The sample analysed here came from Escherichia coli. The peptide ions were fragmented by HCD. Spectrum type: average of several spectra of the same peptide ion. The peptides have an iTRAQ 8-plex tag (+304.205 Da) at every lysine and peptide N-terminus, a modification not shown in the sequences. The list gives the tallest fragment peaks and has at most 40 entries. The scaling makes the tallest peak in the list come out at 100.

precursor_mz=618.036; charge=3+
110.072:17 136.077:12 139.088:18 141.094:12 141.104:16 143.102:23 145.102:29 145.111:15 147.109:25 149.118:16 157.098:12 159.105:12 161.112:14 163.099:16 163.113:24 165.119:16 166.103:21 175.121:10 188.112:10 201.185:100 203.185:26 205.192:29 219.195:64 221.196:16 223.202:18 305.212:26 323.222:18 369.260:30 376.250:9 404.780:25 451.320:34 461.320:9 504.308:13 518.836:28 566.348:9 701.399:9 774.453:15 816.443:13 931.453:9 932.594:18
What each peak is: 451.320 -> y1+; 566.348 -> y2+; 816.443 -> y4+; 369.260 -> b1++; 404.780 -> b2++; 461.320 -> b3++; 518.836 -> b4++; 701.399 -> b7++; 136.077 -> Imm-Y; 305.212 -> whole tag
Ranking:
1. KALDSYDK, firm, 99%
Mods: only the fixed ones
Monoisotopic mass: 1851.0870 Da
Bond coverage: 6 of 7
Protein: D-galactose/methyl-galactoside binding periplasmic protein MglB (mglB, P0AEE5)
Location: 120-127
Protein's organism: Escherichia coli